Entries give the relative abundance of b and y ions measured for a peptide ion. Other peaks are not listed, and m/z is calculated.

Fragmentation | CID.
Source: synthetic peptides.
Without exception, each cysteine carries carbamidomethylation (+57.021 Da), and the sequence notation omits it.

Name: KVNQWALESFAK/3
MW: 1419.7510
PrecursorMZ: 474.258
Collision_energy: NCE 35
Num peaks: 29
147.113 2 y1
183.113 1 y3(2+)
218.150 3 y2
226.629 1 y4(2+)
228.171 2 b2
291.150 4 y5(2+)
328.679 26 b5(2+)
342.214 8 b3
347.692 41 y6(2+)
364.198 100 b6(2+)
365.218 7 y3
383.211 10 y7(2+)
420.740 46 b7(2+)
452.250 28 y4
485.261 12 b8(2+)
528.777 9 b9(2+)
540.280 2 y9(2+)
581.293 75 y5
597.301 8 y10(2+)
602.311 4 b10(2+)
637.830 15 b11(2+)
646.835 2 y11(2+)
656.352 14 b5
694.377 96 y6
727.389 49 b6
765.414 21 y7
840.473 6 b7
951.493 1 y8
1056.547 1 b9

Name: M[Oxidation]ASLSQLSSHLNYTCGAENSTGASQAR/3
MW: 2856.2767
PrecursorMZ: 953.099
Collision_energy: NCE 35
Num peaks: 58
295.156 1 y6(2+)
306.112 1 b3
345.680 8 y7(2+)
374.215 7 y3
389.196 2 y8(2+)
419.196 2 b4
446.218 2 y9(2+)
461.247 50 y4
506.228 6 b5
510.739 6 y10(2+)
529.750 12 b10(2+)
532.284 22 y5
574.768 2 y12(2+)
586.292 15 b11(2+)
589.305 60 y6
634.286 13 b6
643.314 18 b12(2+)
654.784 39 y13(2+)
690.353 69 y7
705.307 55 y14(2+)
724.846 48 b13(2+)
747.371 11 b7
775.369 52 b14(2+)
777.385 58 y8
786.839 40 y15(2+)
843.860 14 y16(2+)
855.385 41 b15(2+)
883.895 36 b16(2+)
891.428 100 y9
900.402 14 y17(2+)
921.435 85 b9
983.935 61 b18(2+)
1012.448 12 y19(2+)
1020.470 69 y10
1040.957 93 b19(2+)
1058.494 14 b10
1084.473 67 b20(2+)
1091.508 23 y11
1148.529 49 y12
1171.578 21 b11
1176.535 31 y22(2+)
1199.026 80 b23(2+)
1220.051 47 y23(2+)
1242.542 36 b24(2+)
1276.593 33 y24(2+)
1285.620 37 b12
1306.571 44 b25(2+)
1308.560 42 y13
1320.109 14 y25(2+)
1342.090 10 b26(2+)
1409.607 17 y14
1448.684 51 b13
1549.732 22 b14
1686.714 2 y16
1709.762 7 b15
1766.784 4 b16
1799.798 1 y17
1837.821 5 b17

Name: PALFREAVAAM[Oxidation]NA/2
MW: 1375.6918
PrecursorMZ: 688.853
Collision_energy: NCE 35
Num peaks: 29
204.098 1 y2
282.181 2 b3
351.133 18 y3
393.219 1 b7(2+)
422.170 15 y4
429.250 3 b4
442.753 1 b8(2+)
478.272 3 b9(2+)
493.208 27 y5
513.790 5 b10(2+)
548.266 1 y10(2+)
585.351 7 b5
587.308 28 b11(2+)
592.276 13 y6
604.808 2 y11(2+)
640.327 3 y12(2+)
644.329 46 b12(2+)
663.313 3 y7
714.393 6 b6
785.430 25 b7
792.356 2 y8
884.499 100 b8
948.457 4 y9
955.536 46 b9
1026.573 44 b10
1095.525 5 y10
1173.609 10 b11
1208.609 3 y11
1279.646 1 y12

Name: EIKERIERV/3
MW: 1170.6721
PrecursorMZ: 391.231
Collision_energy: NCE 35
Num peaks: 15
243.134 1 b2
258.661 1 y4(2+)
274.187 1 y2
328.690 1 b5(2+)
336.711 1 y5(2+)
371.229 1 b3
385.232 100 b6(2+)
401.233 1 y6(2+)
403.230 1 y3
465.280 1 y7(2+)
500.271 1 b4
516.314 1 y4
521.822 1 y8(2+)
527.804 1 b8(2+)
898.499 1 b7

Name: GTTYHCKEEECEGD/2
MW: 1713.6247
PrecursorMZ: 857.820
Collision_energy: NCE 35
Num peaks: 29
260.124 1 b3
320.109 2 y3
423.187 1 b4
424.690 1 b7(2+)
480.139 19 y4
489.211 1 b8(2+)
498.185 1 y8(2+)
560.246 26 b5
609.182 10 y5
618.253 7 b10(2+)
646.730 26 y10(2+)
698.269 38 b11(2+)
720.277 15 b6
728.261 23 y11(2+)
738.225 9 y6
762.790 100 b12(2+)
778.785 21 y12(2+)
791.301 59 b13(2+)
829.309 4 y13(2+)
867.267 1 y7
977.415 12 b8
995.362 19 y8
1106.457 36 b9
1155.393 42 y9
1235.500 44 b10
1292.452 28 y10
1395.530 9 b11
1455.515 2 y11
1556.563 1 y12